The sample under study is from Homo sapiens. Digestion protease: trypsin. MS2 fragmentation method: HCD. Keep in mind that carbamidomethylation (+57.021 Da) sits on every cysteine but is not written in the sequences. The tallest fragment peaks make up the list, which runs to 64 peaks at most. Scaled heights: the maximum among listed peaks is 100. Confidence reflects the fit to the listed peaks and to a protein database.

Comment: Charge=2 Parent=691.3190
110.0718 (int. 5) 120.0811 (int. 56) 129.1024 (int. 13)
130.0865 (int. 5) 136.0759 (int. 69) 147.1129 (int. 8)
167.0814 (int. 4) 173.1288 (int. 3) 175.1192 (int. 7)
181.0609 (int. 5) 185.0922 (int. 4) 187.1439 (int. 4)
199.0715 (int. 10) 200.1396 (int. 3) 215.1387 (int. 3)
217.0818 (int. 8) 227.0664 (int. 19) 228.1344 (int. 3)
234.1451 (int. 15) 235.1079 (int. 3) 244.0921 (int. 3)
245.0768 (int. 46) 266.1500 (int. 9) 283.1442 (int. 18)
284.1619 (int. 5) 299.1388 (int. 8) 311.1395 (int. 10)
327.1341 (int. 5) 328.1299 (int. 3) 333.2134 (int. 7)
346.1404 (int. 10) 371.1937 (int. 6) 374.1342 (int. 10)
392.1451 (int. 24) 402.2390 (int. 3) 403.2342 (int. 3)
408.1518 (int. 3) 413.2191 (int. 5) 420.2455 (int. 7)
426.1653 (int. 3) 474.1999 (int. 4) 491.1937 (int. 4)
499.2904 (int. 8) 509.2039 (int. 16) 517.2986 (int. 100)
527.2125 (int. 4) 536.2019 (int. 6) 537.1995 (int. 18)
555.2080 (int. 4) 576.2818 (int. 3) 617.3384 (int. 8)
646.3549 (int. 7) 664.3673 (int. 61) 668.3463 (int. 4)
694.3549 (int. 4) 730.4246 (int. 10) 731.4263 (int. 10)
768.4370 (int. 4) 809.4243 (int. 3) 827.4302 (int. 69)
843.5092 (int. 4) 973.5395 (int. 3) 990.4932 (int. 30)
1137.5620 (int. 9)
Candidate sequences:
1. Q(deam)DFYYFPSVSK (99%)
PTMs: deamidation on Q1; Elemental formula: C67H88N12O20; Theoretical neutral mass: 1380.6238 Da; Share of listed intensity explained: 82%; Bond coverage: 9 of 10; Organism: Homo sapiens
Marked peaks:
147.1129,y1+
234.1451,y2+
333.2134,y3+
420.2455,y4+
517.2986,y5+
664.3673,y6+
827.4302,y7+
990.4932,y8+
1137.5620,y9+
245.0768,b2+
392.1451,b3+
555.2080,b4+
129.1024,y1-H2O+
130.0865,y1-NH3+
402.2390,y4-H2O+
499.2904,y5-H2O+
646.3549,y6-H2O+
809.4243,y7-H2O+
227.0664,b2-H2O+
374.1342,b3-H2O+
537.1995,b4-H2O+
217.0818,a2+
527.2125,a4+
167.0814,int(PS-H2O)
185.0922,int(PS)
266.1500,int(PSV-H2O)
283.1442,int(FY-CO)
284.1619,int(PSV)
299.1388,int(YY-CO)
311.1395,int(FY)
327.1341,int(YY)
371.1937,int(PSVS)
426.1653,int(DFY)
474.1999,int(FYY)
120.0811,imm(F)
136.0759,imm(Y)